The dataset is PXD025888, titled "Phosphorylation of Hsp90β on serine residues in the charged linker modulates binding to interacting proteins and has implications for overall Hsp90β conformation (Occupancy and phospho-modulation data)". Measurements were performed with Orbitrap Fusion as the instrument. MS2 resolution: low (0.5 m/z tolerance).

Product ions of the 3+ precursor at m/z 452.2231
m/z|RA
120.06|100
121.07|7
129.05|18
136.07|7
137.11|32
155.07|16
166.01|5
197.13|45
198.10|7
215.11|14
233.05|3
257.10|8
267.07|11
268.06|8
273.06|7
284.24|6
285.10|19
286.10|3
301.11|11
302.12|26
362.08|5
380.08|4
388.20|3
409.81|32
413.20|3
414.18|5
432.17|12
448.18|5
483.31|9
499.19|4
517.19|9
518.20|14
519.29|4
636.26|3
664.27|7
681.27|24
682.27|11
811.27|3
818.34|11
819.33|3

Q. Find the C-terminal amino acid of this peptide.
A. It is lysine (K).

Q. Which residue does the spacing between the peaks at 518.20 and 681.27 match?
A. gap=163.07; residue=tyrosine (Y); residue mass=163.06

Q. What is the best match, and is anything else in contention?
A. EIFFHYSEFK[Label:13C(6)15N(2)]
Confidence: near certain

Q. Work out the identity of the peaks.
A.
120.06: imm. F
136.07: imm. Y
137.11: y1-H2O
155.07: y1
215.11: a2
285.10: y2-NH3
302.12: y2
362.08: a3
409.81: y6^2+
413.20: y3-H2O
414.18: y3-NH3
483.31: y7^2+
518.20: y4
664.27: y5-NH3
681.27: y5
682.27: y5 iso1
818.34: y6

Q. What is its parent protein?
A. Cold shock domain-containing protein E1 (CSDE1, O75534), residues 208 to 217.

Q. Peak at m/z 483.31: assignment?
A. The peak at m/z 483.31 is the ion y7^2+, which here means the last 7 residues (FHYSEFK), charge 2+.